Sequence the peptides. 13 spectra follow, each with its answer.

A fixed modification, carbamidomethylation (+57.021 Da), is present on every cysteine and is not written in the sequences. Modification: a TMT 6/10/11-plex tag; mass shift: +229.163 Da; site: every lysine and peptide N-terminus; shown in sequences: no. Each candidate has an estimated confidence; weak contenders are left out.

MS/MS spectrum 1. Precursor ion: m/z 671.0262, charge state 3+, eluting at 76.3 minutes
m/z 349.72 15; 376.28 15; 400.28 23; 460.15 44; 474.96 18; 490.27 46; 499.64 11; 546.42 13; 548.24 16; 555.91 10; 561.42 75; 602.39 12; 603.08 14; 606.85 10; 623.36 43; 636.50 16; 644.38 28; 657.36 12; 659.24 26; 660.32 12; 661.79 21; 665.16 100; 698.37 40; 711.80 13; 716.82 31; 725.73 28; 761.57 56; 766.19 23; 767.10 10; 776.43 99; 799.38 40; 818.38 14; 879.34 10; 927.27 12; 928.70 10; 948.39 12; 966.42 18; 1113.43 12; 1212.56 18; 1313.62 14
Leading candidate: GSYNDLSFVTHANK - almost certain, 99%
Theoretical neutral mass: 2010.0576 Da | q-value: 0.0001 | Source protein: Phosphatidylserine decarboxylase proenzyme, mitochondrial (Pisd, Q8BSF4)
Peak annotations:
y1: 376.28
y2: 490.27
y3: 561.42
y4: 698.37
y4++: 349.72
y5: 799.38
y5++: 400.28
y9++: 623.36
b5: 766.19
b6: 879.34
b7: 966.42
b8: 1113.43
b9: 1212.56
b9++: 606.85
b10: 1313.62
b10++: 657.36
b11++: 725.73
b12++: 761.57
b13++: 818.38
b7-H2O: 948.39
b7-H2O++: 474.96
b8-H2O++: 548.24
b11-H2O++: 716.82
p-H2O+++: 665.16
b5 isotope: 767.10

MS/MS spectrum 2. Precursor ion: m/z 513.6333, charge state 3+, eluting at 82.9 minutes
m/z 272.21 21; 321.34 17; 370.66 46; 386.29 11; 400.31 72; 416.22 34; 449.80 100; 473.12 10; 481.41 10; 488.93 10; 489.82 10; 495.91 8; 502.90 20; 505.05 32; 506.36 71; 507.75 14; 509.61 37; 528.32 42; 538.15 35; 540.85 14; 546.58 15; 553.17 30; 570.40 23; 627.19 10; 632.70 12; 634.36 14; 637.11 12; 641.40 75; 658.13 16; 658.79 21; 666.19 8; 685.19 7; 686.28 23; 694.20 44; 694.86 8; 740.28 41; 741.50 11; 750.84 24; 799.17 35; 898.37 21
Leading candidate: NLDNIVLQQPR - almost certain, 99%
Theoretical neutral mass: 1537.8779 Da | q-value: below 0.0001 | Source protein: Exocyst complex component 6B (Exoc6b, A6H5Z3)
Peak annotations:
y2: 272.21
y4: 528.32
y5: 641.40
y5++: 321.34
y6: 740.28
y6++: 370.66
b4: 686.28
b6: 898.37
b6++: 449.80
b7++: 506.36
b8++: 570.40
b9++: 634.36
y3 or b5++: 400.31
p-H2O+++: 507.75

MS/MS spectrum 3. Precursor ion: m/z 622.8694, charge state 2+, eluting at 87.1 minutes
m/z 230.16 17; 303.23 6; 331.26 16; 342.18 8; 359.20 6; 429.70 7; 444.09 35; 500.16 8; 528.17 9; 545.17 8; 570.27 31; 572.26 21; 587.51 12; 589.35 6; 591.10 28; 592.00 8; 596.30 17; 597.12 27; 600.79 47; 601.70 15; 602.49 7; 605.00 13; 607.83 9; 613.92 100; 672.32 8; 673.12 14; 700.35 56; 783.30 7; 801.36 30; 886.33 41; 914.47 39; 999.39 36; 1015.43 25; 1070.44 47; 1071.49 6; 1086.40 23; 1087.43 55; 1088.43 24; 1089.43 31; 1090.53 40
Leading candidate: TIQQWLAR - almost certain, 99%
Theoretical neutral mass: 1243.7240 Da | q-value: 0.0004 | Source protein: BMP/retinoic acid-inducible neural-specific protein 1 (Brinp1, Q920P3)
Peak annotations:
y3: 359.20
y4: 545.17
y5: 673.12
y6: 801.36
y7: 914.47
b1: 331.26
b2: 444.09
b3: 572.26
b4: 700.35
b5: 886.33
b6: 999.39
b7: 1070.44
y3-NH3: 342.18
y4-NH3: 528.17
y6-H2O: 783.30
a1: 303.23
a4: 672.32
p-H2O++: 613.92
b7 isotope: 1071.49

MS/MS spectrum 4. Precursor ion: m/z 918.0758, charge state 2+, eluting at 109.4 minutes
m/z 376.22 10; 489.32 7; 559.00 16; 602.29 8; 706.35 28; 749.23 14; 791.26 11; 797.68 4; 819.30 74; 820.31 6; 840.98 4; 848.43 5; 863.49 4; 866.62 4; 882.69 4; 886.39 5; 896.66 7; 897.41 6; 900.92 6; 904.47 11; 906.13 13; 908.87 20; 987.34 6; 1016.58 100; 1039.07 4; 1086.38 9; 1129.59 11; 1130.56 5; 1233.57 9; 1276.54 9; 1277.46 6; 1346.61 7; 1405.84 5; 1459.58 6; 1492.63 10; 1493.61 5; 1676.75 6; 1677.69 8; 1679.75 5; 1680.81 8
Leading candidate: LSEFIPAVFLLK - almost certain, 99%
Theoretical neutral mass: 1834.1374 Da | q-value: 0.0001 | Source protein: WASH complex subunit 5 (Washc5, Q8C2E7)
Peak annotations:
y1: 376.22
y2: 489.32
y3: 602.29
y4: 749.23
y5: 848.43
y7: 1016.58
y8: 1129.59
y9: 1276.54
y10: 1405.84
y11: 1492.63
b3: 559.00
b4: 706.35
b5: 819.30
b7: 987.34
b8: 1086.38
b9: 1233.57
b10: 1346.61
b11: 1459.58
a5: 791.26
p-H2O++: 908.87
b5 isotope: 820.31
y8 isotope: 1130.56
y9 isotope: 1277.46
y11 isotope: 1493.61

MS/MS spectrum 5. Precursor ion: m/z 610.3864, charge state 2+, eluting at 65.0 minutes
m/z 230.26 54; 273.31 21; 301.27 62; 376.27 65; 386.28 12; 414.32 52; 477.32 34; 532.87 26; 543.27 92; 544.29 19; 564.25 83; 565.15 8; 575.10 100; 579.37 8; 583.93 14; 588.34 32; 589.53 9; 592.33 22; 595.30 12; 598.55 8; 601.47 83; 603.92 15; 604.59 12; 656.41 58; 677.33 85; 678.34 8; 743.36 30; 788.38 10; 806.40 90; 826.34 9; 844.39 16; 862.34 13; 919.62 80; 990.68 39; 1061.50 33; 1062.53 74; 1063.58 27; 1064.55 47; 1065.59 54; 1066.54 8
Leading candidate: AIELSTK - almost certain, 99%
Theoretical neutral mass: 1218.7589 Da | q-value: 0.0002 | Source protein: Syntaxin-binding protein 5-like (Stxbp5l, Q5DQR4)
Peak annotations:
y1: 376.27
y2: 477.32
y3: 564.25
y4: 677.33
y5: 806.40
y6: 919.62
b1: 301.27
b2: 414.32
b3: 543.27
b4: 656.41
b5: 743.36
b6: 844.39
y5-H2O: 788.38
b6-H2O: 826.34
a1: 273.31
a2: 386.28
p-H2O++: 601.47
b3 isotope: 544.29
y3 isotope: 565.15
y4 isotope: 678.34

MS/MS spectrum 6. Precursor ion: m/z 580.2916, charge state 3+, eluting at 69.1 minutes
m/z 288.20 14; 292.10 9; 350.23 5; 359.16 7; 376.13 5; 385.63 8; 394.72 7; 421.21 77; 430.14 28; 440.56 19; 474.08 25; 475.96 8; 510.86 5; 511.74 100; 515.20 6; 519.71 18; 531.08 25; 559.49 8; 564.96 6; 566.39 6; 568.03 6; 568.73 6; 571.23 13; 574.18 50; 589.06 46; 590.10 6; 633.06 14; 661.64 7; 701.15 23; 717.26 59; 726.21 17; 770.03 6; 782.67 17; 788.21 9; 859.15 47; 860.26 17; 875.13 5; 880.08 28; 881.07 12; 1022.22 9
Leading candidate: DGLWSAYQDGELR - almost certain, 99%
Theoretical neutral mass: 1737.8525 Da | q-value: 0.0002
Peak annotations:
y2: 288.20
y4: 474.08
y5: 589.06
y6++: 359.16
y7: 880.08
y7++: 440.56
y8++: 475.96
y9++: 519.71
b3: 515.20
b4: 701.15
b5: 788.21
b6: 859.15
b6++: 430.14
b7: 1022.22
b7++: 511.74
b9++: 633.06
b10++: 661.64
b11++: 726.21
b12++: 782.67
b6-H2O++: 421.21
y6 or b11-H2O++: 717.26
p-H2O+++: 574.18
y5 isotope: 590.10
b6 isotope: 860.26
y7 isotope: 881.07

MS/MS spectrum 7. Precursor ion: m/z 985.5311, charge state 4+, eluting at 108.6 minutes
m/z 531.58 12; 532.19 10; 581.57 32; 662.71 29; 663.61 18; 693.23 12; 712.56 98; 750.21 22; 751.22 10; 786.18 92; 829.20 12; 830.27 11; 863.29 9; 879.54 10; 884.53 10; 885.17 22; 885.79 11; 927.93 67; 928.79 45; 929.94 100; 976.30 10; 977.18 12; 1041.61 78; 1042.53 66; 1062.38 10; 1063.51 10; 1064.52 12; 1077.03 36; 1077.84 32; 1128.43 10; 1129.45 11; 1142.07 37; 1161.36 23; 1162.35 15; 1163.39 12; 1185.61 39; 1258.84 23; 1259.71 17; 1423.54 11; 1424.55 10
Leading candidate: VFCGQLGAVYVFSEALNPAQIFAVHQLGPGYK - highly likely, 90%
Theoretical neutral mass: 3938.0959 Da | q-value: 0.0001 | Source protein: Neurobeachin (Nbea, Q9EPN1)
Peak annotations:
y5: 750.21
y6: 863.29
y8: 1128.43
y14++: 879.54
y15++: 927.93
y17++: 1041.61
y18++: 1077.03
y19++: 1142.07
y20++: 1185.61
y21++: 1258.84
b8: 1062.38
b9: 1161.36
b10++: 662.71
b11: 1423.54
y4 or b4: 693.23
y5 isotope: 751.22
b9 isotope: 1162.35
b11 isotope: 1424.55

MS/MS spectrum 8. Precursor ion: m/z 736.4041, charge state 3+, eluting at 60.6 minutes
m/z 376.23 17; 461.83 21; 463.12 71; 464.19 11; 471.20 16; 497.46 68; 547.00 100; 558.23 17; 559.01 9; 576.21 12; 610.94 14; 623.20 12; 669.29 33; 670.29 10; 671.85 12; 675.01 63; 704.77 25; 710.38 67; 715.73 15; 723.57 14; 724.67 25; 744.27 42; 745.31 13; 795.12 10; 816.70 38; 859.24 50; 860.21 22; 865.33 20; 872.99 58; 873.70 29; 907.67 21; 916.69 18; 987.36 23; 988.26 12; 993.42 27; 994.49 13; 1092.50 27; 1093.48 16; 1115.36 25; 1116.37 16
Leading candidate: QLPTPVGAVQQDPALSSNR - almost certain, 99%
Theoretical neutral mass: 2206.1909 Da | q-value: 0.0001 | Source protein: Casein kinase I isoform gamma-3 (Csnk1g3, Q8C4X2)
Peak annotations:
y4: 463.12
y5: 576.21
y7: 744.27
y8: 859.24
y9: 987.36
y10: 1115.36
y13++: 671.85
b2: 471.20
b4: 669.29
b6: 865.33
b7++: 461.83
b8: 993.42
b9: 1092.50
b9++: 547.00
b10++: 610.94
b11++: 675.01
b14++: 816.70
b15++: 872.99
y10++ or y5-H2O: 558.23
y4 isotope: 464.19
b4 isotope: 670.29
y7 isotope: 745.31
y8 isotope: 860.21
y9 isotope: 988.26
b8 isotope: 994.49
b9 isotope: 1093.48
y10 isotope: 1116.37

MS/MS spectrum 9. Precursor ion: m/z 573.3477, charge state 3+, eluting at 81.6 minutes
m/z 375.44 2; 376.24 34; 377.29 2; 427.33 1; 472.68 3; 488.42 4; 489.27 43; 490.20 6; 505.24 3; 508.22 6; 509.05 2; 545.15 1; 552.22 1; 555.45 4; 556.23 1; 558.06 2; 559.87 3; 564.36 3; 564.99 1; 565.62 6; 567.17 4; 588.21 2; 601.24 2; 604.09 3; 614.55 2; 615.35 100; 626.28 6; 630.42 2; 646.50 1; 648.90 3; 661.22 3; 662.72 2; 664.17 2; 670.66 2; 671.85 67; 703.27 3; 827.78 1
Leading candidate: IVAISCAADVLK - highly likely, 90%
Theoretical neutral mass: 1717.0214 Da | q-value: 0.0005 | Source protein: Proteasome adapter and scaffold protein ECM29 (Ecpas, Q6PDI5)
Peak annotations:
y1: 376.24
y2: 489.27
y3: 588.21
y4: 703.27
b4: 626.28
b7++: 472.68
b8++: 508.22
b10++: 615.35
b11++: 671.85
y1 isotope: 377.29
y2 isotope: 490.20

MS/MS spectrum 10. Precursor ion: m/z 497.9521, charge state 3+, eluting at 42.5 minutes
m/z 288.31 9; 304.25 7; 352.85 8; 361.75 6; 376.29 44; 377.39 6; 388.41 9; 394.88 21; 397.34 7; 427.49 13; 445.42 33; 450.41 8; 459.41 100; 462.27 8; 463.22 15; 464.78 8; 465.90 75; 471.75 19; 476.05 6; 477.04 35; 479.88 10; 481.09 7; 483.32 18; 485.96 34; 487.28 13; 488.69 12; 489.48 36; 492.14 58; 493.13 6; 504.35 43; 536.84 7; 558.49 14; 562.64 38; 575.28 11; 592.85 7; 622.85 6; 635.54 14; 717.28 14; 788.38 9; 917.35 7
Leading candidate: ETSAVAEAQK - almost certain, 99%
Theoretical neutral mass: 1490.8346 Da | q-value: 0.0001 | Source protein: N-alpha-acetyltransferase 35, NatC auxiliary subunit (Naa35, Q6PHQ8)
Peak annotations:
y1: 376.29
y2: 504.35
y3: 575.28
y3++: 288.31
y4++: 352.85
y5++: 388.41
b5: 717.28
b6: 788.38
b6++: 394.88
b7: 917.35
b7++: 459.41
y2-NH3: 487.28
b7-H2O++: 450.41
b8-H2O++: 485.96
p-H2O+++: 492.14
y1 isotope: 377.39

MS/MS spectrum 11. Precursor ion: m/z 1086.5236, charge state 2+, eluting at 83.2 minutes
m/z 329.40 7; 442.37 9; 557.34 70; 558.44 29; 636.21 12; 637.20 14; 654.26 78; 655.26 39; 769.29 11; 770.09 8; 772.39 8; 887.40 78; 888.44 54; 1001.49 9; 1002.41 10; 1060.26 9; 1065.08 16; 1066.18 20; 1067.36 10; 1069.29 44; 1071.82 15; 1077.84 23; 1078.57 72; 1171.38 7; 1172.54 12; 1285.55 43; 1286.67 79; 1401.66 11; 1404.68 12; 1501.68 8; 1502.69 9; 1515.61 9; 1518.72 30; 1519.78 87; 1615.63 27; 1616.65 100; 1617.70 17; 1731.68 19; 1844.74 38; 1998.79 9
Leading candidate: VLDTNDNSPAFDQSTYR - almost certain, 99%
Theoretical neutral mass: 2171.0334 Da | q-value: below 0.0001 | Source protein: Protocadherin alpha C2 (Pcdhac2, Q91Y09)
Peak annotations:
y5: 654.26
y6: 769.29
y10: 1171.38
y11: 1285.55
y14: 1615.63
b1: 329.40
b2: 442.37
b3: 557.34
b5: 772.39
b6: 887.40
b7: 1001.49
b12: 1518.72
y5-H2O: 636.21
y5-NH3: 637.20
b12-NH3: 1501.68
b3 isotope: 558.44
y5 isotope: 655.26
b6 isotope: 888.44

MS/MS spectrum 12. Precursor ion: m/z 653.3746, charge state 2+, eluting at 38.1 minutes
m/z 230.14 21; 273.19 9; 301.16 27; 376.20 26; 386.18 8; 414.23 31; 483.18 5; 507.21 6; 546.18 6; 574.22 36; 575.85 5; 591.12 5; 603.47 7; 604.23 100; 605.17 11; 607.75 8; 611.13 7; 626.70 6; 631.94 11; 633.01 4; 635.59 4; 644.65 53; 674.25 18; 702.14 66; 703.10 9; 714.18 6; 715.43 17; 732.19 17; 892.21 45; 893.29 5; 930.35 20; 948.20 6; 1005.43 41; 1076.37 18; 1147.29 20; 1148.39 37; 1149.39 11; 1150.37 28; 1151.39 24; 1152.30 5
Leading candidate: ALCQPMK - almost certain, 99%
Theoretical neutral mass: 1304.7350 Da | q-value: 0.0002 | Source protein: Spectrin beta chain (Sptbn2, Q68FG2)
Peak annotations:
y1: 376.20
y2: 507.21
y3: 604.23
y4: 732.19
y5: 892.21
y6: 1005.43
b1: 301.16
b2: 414.23
b3: 574.22
b4: 702.14
b6: 930.35
a1: 273.19
a2: 386.18
a3: 546.18
a4: 674.25
p-H2O++: 644.65
y3 isotope: 605.17
b4 isotope: 703.10
y5 isotope: 893.29

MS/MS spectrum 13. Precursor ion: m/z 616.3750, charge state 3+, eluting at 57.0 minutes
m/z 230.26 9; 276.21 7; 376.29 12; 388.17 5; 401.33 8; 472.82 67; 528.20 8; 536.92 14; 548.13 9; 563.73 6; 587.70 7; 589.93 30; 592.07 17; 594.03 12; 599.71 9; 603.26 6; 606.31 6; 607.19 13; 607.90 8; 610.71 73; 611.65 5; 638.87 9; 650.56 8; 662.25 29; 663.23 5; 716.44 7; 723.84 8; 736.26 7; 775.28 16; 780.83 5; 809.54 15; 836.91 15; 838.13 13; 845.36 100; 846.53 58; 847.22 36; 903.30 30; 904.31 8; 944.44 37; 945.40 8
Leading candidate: GNFNIQPNKK - almost certain, 99%
Theoretical neutral mass: 1846.1034 Da | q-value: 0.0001 | Source protein: NADH-cytochrome b5 reductase 1 (Cyb5r1, Q9DB73)
Peak annotations:
y4: 944.44
y4++: 472.82
y5++: 536.92
y7++: 650.56
y8++: 723.84
y9++: 780.83
b3: 548.13
b4: 662.25
b5: 775.28
b5++: 388.17
b6: 903.30
b9++: 736.26
y2-NH3: 716.44
b4 isotope: 663.23
b6 isotope: 904.31
y4 isotope: 945.40

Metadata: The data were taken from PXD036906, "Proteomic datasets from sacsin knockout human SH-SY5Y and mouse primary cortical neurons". Organism: Mus musculus. Proteins were digested with trypsin. Fragment ions were generated by CID. The fragment scans are low resolution (about ±0.5 m/z).